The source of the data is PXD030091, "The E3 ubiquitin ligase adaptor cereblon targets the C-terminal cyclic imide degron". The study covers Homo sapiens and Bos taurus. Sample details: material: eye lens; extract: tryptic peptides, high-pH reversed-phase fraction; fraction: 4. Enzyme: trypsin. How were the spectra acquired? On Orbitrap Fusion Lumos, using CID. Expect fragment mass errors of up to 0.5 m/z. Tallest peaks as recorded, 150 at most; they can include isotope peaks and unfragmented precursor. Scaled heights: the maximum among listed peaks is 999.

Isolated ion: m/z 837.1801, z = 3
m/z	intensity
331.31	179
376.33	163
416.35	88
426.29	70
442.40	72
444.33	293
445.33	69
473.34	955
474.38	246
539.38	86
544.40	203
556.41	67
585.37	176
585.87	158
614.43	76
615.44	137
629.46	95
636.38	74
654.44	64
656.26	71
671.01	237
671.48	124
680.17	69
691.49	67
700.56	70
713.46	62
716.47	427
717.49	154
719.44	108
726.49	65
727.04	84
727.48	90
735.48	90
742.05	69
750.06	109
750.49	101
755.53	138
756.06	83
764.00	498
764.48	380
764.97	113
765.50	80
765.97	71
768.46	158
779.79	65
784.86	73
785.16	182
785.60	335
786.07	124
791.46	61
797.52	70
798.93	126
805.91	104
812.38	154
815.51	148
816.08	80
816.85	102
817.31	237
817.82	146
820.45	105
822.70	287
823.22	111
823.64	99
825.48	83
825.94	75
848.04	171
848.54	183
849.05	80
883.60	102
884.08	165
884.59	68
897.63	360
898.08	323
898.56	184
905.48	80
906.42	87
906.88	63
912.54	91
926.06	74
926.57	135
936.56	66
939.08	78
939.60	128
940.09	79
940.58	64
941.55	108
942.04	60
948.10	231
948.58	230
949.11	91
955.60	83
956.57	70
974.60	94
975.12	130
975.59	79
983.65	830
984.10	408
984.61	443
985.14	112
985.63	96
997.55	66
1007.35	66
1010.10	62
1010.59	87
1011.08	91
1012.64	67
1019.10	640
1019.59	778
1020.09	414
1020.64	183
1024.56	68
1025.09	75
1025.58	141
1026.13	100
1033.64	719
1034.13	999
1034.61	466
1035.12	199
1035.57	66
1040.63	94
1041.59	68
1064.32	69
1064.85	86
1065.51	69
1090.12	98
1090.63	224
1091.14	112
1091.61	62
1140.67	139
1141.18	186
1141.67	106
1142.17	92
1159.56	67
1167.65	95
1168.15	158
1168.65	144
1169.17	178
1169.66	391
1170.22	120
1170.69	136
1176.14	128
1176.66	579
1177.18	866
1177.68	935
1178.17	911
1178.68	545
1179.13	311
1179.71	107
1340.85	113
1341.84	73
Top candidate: (tmt)-TIPITREEK(tmt)PAVTAAPK(tmt) - 0.99
PTMs: a TMT 6/10/11-plex tag on the N-terminus, a TMT 6/10/11-plex tag on K9 and a TMT 6/10/11-plex tag on K17 | Formula: C105[13C]12H200N25[15N]3O31 | Order not fixed by the main ion series: P3-I4, R6-E7, P10-A11
Peak identities:
331.31 → b_1
376.33 → y_1
416.35 → a_2
426.29 → b_2-H2O
444.33 → b_2
445.33 → b_2 isotope
473.34 → y_2
474.38 → y_2 isotope
544.40 → y_3
585.37 → b_8^2
615.44 → y_4
654.44 → b_4
671.01 → y_9^2
716.47 → y_5
717.49 → y_5 isotope
735.48 → y_10^2
755.53 → b_5
764.00 → b_9^2
797.52 → y_6-H2O
815.51 → y_6
848.04 → b_11^2
883.60 → a_6
897.63 → b_12^2
948.10 → b_13^2
983.65 → y_8 or b_14^2
1012.64 → a_7
1019.59 → b_15^2
1033.64 → y_15^2
1040.63 → b_7
1041.59 → b_7 isotope
1090.12 → y_16^2
1169.66 → b_8
1340.85 → y_9
1341.84 → y_9 isotope